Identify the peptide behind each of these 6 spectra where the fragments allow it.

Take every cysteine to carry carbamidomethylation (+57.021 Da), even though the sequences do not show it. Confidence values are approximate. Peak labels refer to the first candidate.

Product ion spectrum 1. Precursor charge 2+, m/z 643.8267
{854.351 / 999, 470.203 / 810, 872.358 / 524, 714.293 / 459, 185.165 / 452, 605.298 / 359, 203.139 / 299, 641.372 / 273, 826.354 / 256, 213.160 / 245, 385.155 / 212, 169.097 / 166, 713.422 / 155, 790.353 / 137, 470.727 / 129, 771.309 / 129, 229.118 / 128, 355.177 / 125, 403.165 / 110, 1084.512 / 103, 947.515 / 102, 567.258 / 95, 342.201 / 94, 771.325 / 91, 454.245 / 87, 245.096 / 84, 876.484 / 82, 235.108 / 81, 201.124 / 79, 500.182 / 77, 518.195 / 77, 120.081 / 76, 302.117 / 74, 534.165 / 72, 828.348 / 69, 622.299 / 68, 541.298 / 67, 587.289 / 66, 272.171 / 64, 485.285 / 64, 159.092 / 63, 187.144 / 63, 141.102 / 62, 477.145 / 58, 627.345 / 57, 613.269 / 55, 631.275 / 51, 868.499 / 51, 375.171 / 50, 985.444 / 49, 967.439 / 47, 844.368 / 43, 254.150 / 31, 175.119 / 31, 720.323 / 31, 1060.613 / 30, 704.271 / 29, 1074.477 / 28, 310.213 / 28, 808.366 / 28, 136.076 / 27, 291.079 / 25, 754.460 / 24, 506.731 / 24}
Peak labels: 159.09 -> imm. W | 185.17 -> a2 | 203.14 -> y2 | 213.16 -> b2 | 310.21 -> b3 | 541.30 -> y6-CH4SO | 587.29 -> y6-H2O | 605.30 -> y6 | 720.32 -> y7 | 1084.51 -> b10
Proposed sequence: VLPAWDPM[+15.9949]GTLA, 0.70; anything else, 0.30

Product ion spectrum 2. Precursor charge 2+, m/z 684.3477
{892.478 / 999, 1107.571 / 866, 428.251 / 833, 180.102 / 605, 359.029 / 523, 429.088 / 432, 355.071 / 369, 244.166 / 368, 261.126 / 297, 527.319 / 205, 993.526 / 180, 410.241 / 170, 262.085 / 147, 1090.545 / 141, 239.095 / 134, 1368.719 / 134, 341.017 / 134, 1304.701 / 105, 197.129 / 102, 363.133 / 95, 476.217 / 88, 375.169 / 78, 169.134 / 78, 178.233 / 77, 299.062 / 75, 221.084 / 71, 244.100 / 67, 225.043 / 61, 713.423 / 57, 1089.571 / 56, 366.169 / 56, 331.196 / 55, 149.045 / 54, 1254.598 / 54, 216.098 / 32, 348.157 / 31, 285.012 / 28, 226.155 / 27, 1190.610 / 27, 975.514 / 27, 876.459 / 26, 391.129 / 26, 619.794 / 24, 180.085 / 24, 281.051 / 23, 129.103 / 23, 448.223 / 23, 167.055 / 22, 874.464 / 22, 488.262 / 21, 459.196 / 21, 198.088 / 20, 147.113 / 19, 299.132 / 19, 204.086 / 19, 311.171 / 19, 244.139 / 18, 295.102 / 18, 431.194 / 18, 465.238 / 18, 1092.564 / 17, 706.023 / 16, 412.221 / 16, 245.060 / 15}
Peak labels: no ion series assigned
Proposed sequence: none found

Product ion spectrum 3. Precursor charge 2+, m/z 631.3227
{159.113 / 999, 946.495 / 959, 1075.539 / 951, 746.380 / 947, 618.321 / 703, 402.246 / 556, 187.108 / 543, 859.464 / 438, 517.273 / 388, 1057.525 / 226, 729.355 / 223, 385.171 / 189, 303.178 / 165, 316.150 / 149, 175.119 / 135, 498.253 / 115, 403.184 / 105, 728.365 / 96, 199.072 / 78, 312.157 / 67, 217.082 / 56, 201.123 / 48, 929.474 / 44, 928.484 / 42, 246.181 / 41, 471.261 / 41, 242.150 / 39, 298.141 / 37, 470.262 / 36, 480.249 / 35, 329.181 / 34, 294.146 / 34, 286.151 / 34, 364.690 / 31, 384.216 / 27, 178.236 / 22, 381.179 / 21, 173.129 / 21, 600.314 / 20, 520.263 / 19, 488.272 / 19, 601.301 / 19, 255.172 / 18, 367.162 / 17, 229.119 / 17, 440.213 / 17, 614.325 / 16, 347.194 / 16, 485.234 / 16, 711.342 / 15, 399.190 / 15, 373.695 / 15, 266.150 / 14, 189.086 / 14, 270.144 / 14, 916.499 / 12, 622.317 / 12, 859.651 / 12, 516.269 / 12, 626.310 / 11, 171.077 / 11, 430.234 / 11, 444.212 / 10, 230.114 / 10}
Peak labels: 159.11 -> a2 | 173.13 -> int SL-CO | 175.12 -> y1 | 187.11 -> b2 | 189.09 -> int ES-CO | 199.07 -> int ES-H2O | 201.12 -> int SL | 217.08 -> int ES | 229.12 -> int VE | 230.11 -> int QT | 242.15 -> int LQ | 286.15 -> y2-NH3 | 298.14 -> b3-H2O | 303.18 -> y2 | 316.15 -> b3 | 329.18 -> int SLQ | 364.69 -> y6-H2O 2+ | 373.70 -> y6 2+ | 385.17 -> b4-H2O | 402.25 -> y3 | 403.18 -> b4 | 430.23 -> y7 2+ | 444.21 -> int QTN[+0.9840]V | 488.27 -> a5 | 498.25 -> b5-H2O | 516.27 -> b5 | 517.27 -> y4 | 600.31 -> y5-H2O | 618.32 -> y5 | 622.32 -> precursor-H2O 2+ | 626.31 -> b6-H2O | 728.37 -> y6-H2O | 729.36 -> y6-NH3 | 746.38 -> y6 | 859.46 -> y7 | 928.48 -> y8-H2O | 929.47 -> y8-NH3 | 946.50 -> y8 | 1057.53 -> y9-H2O | 1075.54 -> y9
Proposed sequence: SVESLQTN[+0.9840]VQR, 0.99
Source protein: 60S ribosomal protein L13 (LOC113497028, A0A7E5VV98) | Location: 105-115 | Stretches of unproven order: S1-V2

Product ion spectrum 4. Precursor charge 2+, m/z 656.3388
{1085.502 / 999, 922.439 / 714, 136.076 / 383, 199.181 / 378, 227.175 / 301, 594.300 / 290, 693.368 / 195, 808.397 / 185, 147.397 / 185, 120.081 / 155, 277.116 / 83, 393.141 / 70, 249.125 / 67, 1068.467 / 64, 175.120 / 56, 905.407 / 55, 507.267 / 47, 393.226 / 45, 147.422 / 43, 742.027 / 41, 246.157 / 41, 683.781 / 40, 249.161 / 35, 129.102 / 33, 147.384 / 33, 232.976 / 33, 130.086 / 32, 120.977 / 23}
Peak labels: 120.08 -> imm. F | 136.08 -> imm. Y | 175.12 -> y1 | 199.18 -> a2 | 227.18 -> b2 | 246.16 -> y2 | 393.14 -> int YNN[+0.9840] | 393.23 -> y3 | 507.27 -> y4 | 594.30 -> y5 | 693.37 -> y6 | 808.40 -> y7 | 905.41 -> y8-NH3 | 922.44 -> y8 | 1068.47 -> y9-NH3 | 1085.50 -> y9
Proposed sequence: LLYNN[+0.9840]VSNFAR, 0.99
Stretches of unproven order: none

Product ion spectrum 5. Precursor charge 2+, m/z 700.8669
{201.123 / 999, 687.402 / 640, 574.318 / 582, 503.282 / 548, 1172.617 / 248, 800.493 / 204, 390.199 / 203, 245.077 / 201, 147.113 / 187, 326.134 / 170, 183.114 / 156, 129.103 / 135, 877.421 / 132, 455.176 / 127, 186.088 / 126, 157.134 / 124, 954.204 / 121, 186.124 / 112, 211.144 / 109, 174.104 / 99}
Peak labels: 129.10 -> y1-H2O | 147.11 -> y1 | 201.12 -> a2 | 245.08 -> int DE | 326.13 -> b3-H2O | 390.20 -> y3 | 455.18 -> b4-H2O | 503.28 -> y4 | 574.32 -> y5 | 687.40 -> y6 | 800.49 -> y7 | 1172.62 -> y10
Proposed sequence: EVDEQILAIQN[+0.9840]K, 0.90; EVDEQILAIQ[+0.9840]NK, 0.10
Localization is not certain.
Source protein: Tubulin beta chain (LOC113508948, A0A7E5X5Y1) | Location: 325-336 | Stretches of unproven order: E1-V2, D3-Q5, Q10-N11

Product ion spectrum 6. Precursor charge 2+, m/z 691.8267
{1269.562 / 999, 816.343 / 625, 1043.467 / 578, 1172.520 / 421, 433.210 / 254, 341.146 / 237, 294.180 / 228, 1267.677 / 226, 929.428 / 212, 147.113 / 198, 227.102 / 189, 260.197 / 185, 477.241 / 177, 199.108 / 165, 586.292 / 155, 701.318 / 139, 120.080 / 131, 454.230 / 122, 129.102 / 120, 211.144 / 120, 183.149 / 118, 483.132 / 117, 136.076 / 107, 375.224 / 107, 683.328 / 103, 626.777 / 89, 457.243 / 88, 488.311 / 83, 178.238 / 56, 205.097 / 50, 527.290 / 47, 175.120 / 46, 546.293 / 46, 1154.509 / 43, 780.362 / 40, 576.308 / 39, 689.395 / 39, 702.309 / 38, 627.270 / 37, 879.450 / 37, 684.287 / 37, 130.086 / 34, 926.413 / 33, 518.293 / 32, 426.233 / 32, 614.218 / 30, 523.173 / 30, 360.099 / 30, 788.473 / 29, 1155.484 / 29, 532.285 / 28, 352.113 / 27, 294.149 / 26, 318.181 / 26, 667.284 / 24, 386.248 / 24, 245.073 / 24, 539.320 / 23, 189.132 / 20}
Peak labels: 120.08 -> imm. F | 129.10 -> y1-H2O | 130.09 -> y1-NH3 | 136.08 -> imm. Y | 147.11 -> y1 | 183.15 -> a2 | 199.11 -> int PE-CO | 211.14 -> b2 | 227.10 -> int PE | 294.18 -> y2 | 341.15 -> int PEN | 426.23 -> a4 | 454.23 -> b4 | 457.24 -> y3 | 586.29 -> y4 | 626.78 -> y10-NH3 2+ | 684.29 -> y5-NH3 | 701.32 -> y5 | 816.34 -> y6 | 926.41 -> b8 | 929.43 -> y7 | 1043.47 -> y8 | 1154.51 -> y9-H2O | 1155.48 -> y9-NH3 | 1172.52 -> y9 | 1269.56 -> y10
Proposed sequence: LPENLN[+0.9840]DEYFK, 0.99
Source protein: Large ribosomal subunit protein eL6 (LOC113503104, A0A7E5WJ27) | Location: 185-195 | Stretches of unproven order: none

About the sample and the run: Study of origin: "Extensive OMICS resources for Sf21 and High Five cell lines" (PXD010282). Species listed for the study: Spodoptera frugiperda and Trichoplusia ni. The peptides come from proteins digested with trypsin. Fragments with a clear isotope pattern were recalculated as singly charged ions.